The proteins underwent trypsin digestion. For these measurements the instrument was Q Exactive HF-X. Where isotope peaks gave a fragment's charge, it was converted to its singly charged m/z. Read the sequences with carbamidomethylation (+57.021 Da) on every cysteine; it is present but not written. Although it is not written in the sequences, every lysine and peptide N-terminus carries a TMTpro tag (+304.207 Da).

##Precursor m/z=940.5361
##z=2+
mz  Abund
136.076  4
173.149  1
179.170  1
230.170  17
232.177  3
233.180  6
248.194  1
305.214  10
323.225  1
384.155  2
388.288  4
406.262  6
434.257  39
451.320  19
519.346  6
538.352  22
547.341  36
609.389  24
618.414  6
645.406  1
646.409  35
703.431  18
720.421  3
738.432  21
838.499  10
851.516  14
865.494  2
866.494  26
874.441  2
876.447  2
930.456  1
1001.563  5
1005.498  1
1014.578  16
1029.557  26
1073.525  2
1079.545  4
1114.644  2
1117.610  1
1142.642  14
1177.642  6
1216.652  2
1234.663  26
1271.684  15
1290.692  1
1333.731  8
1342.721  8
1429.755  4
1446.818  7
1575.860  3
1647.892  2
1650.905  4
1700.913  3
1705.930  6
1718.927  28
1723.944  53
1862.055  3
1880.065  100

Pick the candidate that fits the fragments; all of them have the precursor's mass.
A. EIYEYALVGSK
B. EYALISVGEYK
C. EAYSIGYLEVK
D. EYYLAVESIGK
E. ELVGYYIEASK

Option: E; peptide: ELVGYYIEASK.

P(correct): 0.99
Interpreted peaks: y1 at 451.32 | y2 at 538.35 | y3 at 609.39 | y4 at 738.43 | y5 at 851.52 | y6 at 1014.58 | y7 at 1177.64 | y8 at 1234.66 | y9 at 1333.73 | y10 at 1446.82 | b1 at 434.26 | b2 at 547.34 | b3 at 646.41 | b4 at 703.43 | b5 at 866.49 | b6 at 1029.56 | b7 at 1142.64 | b8 at 1271.68 | b9 at 1342.72 | b10 at 1429.76 | y4-H2O at 720.42 | y8-H2O at 1216.65 | a1 at 406.26 | a2 at 519.35 | a3 at 618.41 | a5 at 838.50 | a6 at 1001.56 | a7 at 1114.64 | prec at 1880.07 | int. GYY at 384.16 | immonium Y at 136.08 | whole tag at 305.21